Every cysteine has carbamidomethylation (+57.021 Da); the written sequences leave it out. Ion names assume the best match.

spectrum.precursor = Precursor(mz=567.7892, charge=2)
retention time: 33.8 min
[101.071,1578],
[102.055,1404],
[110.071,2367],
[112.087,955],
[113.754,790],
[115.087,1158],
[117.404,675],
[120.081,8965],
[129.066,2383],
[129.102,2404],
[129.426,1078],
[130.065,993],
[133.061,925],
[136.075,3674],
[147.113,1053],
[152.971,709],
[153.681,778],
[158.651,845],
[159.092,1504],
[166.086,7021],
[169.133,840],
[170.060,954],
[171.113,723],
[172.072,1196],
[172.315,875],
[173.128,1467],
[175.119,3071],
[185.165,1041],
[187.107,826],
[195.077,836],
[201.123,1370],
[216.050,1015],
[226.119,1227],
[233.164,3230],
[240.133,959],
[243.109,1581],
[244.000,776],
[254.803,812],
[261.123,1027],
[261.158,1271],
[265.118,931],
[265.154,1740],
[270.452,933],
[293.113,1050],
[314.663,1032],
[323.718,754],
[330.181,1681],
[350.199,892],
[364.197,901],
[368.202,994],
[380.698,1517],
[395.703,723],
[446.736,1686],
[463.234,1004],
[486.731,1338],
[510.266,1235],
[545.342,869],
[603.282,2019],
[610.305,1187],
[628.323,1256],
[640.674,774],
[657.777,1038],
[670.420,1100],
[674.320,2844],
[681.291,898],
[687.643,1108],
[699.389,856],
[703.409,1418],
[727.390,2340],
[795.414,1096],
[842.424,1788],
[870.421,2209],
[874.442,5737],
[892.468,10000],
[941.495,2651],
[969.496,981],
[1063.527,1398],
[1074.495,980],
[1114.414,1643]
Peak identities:
166.09,y1
265.15,y2
795.41,y6
892.47,y7
446.74,y7²⁺
1063.53,y9
129.07,b2
243.11,b3
610.31,b6
870.42,b8
969.50,b9
101.07,a2
842.42,a8
941.50,a9
368.20,internal-PNR
628.32,internal-PNRPY
727.39,internal-PNRPYV
112.09,imm. R-NH3
120.08,imm. F
136.08,imm. Y
Best hit: AGNPNRPYVF
Confidence in the match: high, 99%
Molecular formula: C52H75N15O14; Calculated mass: 1133.5618 Da; Error: +1.8 ppm; Backbone bonds with an ion: 7 of 9; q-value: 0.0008; Protein: Aspartate aminotransferase (Rv3722c, O69689); Peptide ends: one end was not made by the enzyme; Order not fixed by the main ion series: N5-R6, P7-Y8

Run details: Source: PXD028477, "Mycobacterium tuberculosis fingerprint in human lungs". Species in the dataset: Homo sapiens and Mycobacterium tuberculosis H37Rv. EBC lyophilised; 35 µg protein in 5% SDS, TCEP/chloroacetamide, S-Trap trypsin digestion; nanoLC C18 50 cm, 60 min gradient, Q Exactive HF-X DDA top12 HCD; Mascot search against human and M. tuberculosis H37Rv. Recorded for this sample: material: exhaled breath condensate; extract: total protein, trypsin digest. Proteins were cut into peptides with trypsin. The mass spectrometer was Q Exactive HF-X.